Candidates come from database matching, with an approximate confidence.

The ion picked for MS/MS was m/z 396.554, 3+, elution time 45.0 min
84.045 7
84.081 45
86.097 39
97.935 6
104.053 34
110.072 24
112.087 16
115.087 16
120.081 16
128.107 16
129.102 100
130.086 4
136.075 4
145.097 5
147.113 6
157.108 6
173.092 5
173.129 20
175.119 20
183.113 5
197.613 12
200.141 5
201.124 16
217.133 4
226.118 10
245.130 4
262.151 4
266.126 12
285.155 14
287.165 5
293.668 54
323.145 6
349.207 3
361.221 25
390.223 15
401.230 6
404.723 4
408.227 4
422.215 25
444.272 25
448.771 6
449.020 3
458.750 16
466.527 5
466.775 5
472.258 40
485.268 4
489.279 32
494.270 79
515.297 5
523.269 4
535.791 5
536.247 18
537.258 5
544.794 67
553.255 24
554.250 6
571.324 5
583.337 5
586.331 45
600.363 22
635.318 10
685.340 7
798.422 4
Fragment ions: 175.119 y1 +R | 287.165 y4(2+) +NQR | 408.227 y6(2+) +LE | 458.750 y7(2+) +T | 494.270 y8(2+) +A | 544.794 y9(2+) +T | 201.124 b2 +VT | 157.108 y1-18 | 685.340 y5-17 | 798.422 y6-17 | 485.268 y8-18(2+) | 535.791 y9-18(2+) | 183.113 b2-18 | 173.129 a2 | 84.045 Imm-E-18 | 86.097 Imm-L/I | 112.087 Imm-R-17
Possible peptides:
1) VTATLENQRR [0.99]
Molecular formula: C48H86N18O17; Monoisotopic mass: 1186.6418 Da; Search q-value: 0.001; From protein: Enhancer of mRNA-decapping protein 4 C-terminal domain-containing protein (NEMVEDRAFT_v1g220599, A7T0T8); Position in protein: 649-658; Observed mass: 1186.640 Da; Order not fixed by the main ion series: L5-E6, N7-R9

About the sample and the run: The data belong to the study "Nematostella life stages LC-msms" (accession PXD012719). The sample was obtained from Nematostella vectensis. Digestion enzyme: trypsin. Fragmentation: HCD; instrument: Q Exactive.